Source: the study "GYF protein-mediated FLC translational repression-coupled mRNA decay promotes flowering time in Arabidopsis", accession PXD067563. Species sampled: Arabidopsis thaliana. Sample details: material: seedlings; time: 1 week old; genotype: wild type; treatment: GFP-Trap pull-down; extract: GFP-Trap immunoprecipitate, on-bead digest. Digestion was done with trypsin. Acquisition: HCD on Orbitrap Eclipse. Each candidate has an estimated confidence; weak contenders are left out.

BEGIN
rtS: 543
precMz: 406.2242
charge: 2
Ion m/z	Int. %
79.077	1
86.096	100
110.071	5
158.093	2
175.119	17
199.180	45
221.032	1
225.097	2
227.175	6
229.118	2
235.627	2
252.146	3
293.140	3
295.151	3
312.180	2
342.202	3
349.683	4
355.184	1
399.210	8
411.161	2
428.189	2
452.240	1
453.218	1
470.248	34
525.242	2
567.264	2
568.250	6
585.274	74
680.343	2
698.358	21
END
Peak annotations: 175.119 y_1, 312.180 y_2, 399.210 y_3, 470.248 y_4, 235.627 y_4++, 585.274 y_5, 293.140 y_5++, 698.358 y_6, 349.683 y_6++, 227.175 b_2, 342.202 b_3, 158.093 y_1-NH3, 295.151 y_2-NH3, 452.240 y_4-H2O, 453.218 y_4-NH3, 567.264 y_5-H2O, 568.250 y_5-NH3, 680.343 y_6-H2O, 199.180 a_2, 225.097 internal SH, 229.118 internal LD, 411.161 internal DASH, 86.096 Imm-L/I, 110.071 Imm-H
Ranking:
1) LLDASHR - confident
Elemental formula: C34H58N12O11 | Precursor mass error: -1.2 ppm | Share of listed intensity explained: 97% | Cleavages seen: 6 of 6 | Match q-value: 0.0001 | Observed mass: 810.434 Da